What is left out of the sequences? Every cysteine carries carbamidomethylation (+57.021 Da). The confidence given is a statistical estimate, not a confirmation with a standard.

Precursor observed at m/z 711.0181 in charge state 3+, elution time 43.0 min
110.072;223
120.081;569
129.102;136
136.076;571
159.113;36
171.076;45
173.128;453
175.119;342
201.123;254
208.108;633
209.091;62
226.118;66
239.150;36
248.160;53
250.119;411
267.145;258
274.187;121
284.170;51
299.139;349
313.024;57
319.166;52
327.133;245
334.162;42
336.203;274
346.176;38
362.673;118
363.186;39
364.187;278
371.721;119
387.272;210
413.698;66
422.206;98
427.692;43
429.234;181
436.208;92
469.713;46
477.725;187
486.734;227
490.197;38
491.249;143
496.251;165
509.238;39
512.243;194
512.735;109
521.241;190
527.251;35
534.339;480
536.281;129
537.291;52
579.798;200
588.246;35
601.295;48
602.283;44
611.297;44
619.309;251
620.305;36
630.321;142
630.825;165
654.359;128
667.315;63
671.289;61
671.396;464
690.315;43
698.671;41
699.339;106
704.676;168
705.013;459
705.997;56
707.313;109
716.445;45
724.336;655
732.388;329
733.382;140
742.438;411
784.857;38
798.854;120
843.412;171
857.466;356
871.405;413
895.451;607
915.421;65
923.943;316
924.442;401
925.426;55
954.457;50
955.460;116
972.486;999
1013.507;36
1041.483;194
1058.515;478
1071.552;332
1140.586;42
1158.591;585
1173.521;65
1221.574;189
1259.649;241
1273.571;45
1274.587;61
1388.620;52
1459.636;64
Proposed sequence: [+42.0106]-NKPDNGGFTSVDDAHFLVR
Assignment confidence: 0.90
Monoisotopic mass: 2130.0130 Da | Mass error: +9.1 ppm | Explained intensity: 45% | Bond coverage: 12 of 18 | Precursor neutral mass: 2130.032 Da
Peaks accounted for:
- 175.12: y1 +R
- 274.19: y2 +V
- 387.27: y3 +L
- 534.34: y4 +F
- 671.40: y5 +H
- 336.20: y5(2+)
- 742.44: y6 +A
- 371.72: y6(2+)
- 857.47: y7 +D
- 429.23: y7(2+)
- 972.49: y8 +D
- 1071.55: y9 +V
- 536.28: y9(2+)
- 1158.59: y10 +S
- 579.80: y10(2+)
- 1259.65: y11 +T
- 630.32: y11(2+)
- 923.94: y17(2+)
- 955.46: y8-NH3
- 1140.59: y10-H2O
- 915.42: y17-NH3(2+)
- 267.15: b2-H2O
- 707.31: b7-H2O
- 427.69: b8-H2O(2+)
- 705.01: prec-H2O(3+)
- 327.13: int(PDN)
- 110.07: H immonium
- 120.08: F immonium
- 630.83: y11(2+) iso1
- 924.44: y17(2+) iso1

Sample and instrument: Sample: Homo sapiens. Protein cleavage by trypsin. Peptides were fragmented with HCD.